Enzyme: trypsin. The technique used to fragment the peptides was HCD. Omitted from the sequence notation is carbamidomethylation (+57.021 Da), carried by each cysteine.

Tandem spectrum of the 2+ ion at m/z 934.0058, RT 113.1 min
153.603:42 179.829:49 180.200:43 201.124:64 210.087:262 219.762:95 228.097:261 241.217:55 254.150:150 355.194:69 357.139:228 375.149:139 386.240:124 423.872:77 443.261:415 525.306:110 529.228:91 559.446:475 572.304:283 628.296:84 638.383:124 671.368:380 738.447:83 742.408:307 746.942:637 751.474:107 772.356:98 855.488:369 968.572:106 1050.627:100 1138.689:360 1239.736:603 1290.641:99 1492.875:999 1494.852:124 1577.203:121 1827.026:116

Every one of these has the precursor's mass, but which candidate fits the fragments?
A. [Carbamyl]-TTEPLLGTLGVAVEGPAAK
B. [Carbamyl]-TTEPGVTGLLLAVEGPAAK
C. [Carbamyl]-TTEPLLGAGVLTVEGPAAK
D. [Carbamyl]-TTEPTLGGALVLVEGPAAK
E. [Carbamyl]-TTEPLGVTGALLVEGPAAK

B, sequence [Carbamyl]-TTEPGVTGLLLAVEGPAAK. A count of matched b and y ions gives 8 for A, 14 for B, 7 for C, 7 for D and 8 for E.

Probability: 0.90
Labelled peaks: 201.124 y2-NH3+; 228.097 b2-H2O+; 254.150 internal-PGV; 357.139 b3-H2O+; 375.149 b3+; 386.240 y4+; 443.261 y5+; 525.306 internal-PGVTGL; 529.228 b5+; 572.304 y6+; 628.296 b6+; 671.368 y7+; 742.408 y8+; 746.942 y16++; 855.488 y9+; 968.572 y10+; 1138.689 y12+; 1239.736 y13+; 1492.875 y16+